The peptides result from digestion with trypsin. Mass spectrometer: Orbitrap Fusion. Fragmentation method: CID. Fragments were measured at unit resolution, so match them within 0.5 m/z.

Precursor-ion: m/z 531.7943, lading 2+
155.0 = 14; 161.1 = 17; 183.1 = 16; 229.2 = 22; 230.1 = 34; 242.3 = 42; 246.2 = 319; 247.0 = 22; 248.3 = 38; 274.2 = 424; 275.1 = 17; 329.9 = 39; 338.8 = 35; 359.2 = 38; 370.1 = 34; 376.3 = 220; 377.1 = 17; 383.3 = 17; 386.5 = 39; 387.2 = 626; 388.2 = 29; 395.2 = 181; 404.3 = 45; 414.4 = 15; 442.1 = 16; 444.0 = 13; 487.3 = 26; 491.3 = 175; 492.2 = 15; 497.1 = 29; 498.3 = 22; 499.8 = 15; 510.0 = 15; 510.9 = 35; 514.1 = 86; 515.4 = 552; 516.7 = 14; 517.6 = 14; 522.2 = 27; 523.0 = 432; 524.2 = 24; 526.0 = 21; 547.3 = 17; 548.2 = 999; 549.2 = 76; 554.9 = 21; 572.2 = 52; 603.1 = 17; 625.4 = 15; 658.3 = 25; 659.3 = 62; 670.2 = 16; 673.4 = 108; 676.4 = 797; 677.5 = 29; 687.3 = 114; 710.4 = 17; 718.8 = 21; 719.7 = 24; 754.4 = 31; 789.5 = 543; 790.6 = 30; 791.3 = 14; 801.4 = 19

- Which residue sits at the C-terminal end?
  K (lysine).

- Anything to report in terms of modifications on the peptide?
  Reportable modification: yes; carbamidomethylation on C1 and a TMT 6/10/11-plex tag on K7.

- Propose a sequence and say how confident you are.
  C(+57.02)LLQGDK(+229.16)
Conf.: 0.99

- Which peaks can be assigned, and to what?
  a2 (246.2) | b2 (274.2) | y4++ (338.8) | y1 (376.3) | y1 isotope (377.1) | b3 (387.2) | b3 isotope (388.2) | y5++ (395.2) | y2 (491.3) | y2 isotope (492.2) | b4 (515.4) | prec-H2O++ (523.0) | y3 (548.2) | y3 isotope (549.2) | b5 (572.2) | y4-H2O (658.3) | y4 (676.4) | y4 isotope (677.5) | b6 (687.3) | y5 (789.5) | y5 isotope (790.6)

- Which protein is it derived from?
  Phosphoglycerate kinase (PGK, A0SNX2), residues 238 to 244.